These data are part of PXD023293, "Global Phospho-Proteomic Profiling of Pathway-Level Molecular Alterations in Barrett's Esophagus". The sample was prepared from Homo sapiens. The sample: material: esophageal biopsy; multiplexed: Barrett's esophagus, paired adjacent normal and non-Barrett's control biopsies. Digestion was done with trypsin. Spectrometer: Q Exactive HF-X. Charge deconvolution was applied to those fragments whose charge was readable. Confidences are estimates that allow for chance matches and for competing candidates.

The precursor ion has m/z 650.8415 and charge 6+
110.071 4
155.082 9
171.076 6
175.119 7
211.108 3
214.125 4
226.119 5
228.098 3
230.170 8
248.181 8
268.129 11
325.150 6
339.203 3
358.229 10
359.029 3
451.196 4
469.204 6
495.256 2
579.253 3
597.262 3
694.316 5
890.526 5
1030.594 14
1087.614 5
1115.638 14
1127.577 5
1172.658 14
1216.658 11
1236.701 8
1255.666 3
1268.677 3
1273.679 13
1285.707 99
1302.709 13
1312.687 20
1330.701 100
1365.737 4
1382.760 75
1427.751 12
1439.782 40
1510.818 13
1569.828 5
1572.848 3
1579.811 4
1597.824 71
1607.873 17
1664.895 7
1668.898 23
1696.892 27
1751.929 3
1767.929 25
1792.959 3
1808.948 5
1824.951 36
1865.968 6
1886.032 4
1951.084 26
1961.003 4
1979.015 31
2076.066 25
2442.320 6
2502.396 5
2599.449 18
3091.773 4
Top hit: [TMT6plex]-GAP[Oxidation]GEK[TMT6plex]GEGGP[Oxidation]P[Oxidation]GVAGPP[Oxidation]GGSGPAGPP[Oxidation]GP[Oxidation]QGVK[TMT6plex]GER, likely
Measured neutral mass: 3899.005 Da
Peak identities: 1285.707 [y10] | 1382.760 [y11] | 1597.824 [b13] | 1439.782 [y12] | 1824.951 [b16] | 1979.015 [y19] | 1696.892 [b14] | 1767.929 [b15] | 2076.066 [y20] | 1668.898 [a14] | 1607.873 [y14] | 1115.638 [y8] | 1172.658 [y9] | 1510.818 [y13] | 1427.751 [b11] | 268.129 [internal GPP[Oxidation]] | 358.229 [b2] | 155.082 [internal GP] | 230.170 [tag ion] | 175.119 [y1] | 1664.895 [y15] | 1865.968 [y18] | 171.076 [internal P[Oxidation]G] | 325.150 [internal GPP[Oxidation]G] | 469.204 [internal P[Oxidation]GP[Oxidation]QG] | 1569.828 [a13] | 1808.948 [y17] | 226.119 [internal AGP] | 1961.003 [y19-H2O] | 1365.737 [y11-NH3] | 1579.811 [b13-H2O] | 1268.677 [y10-NH3] | 1751.929 [y16] | 211.108 [internal PP[Oxidation]] | 228.098 [internal GGP[Oxidation]] | 495.256 [internal P[Oxidation]GVAGP]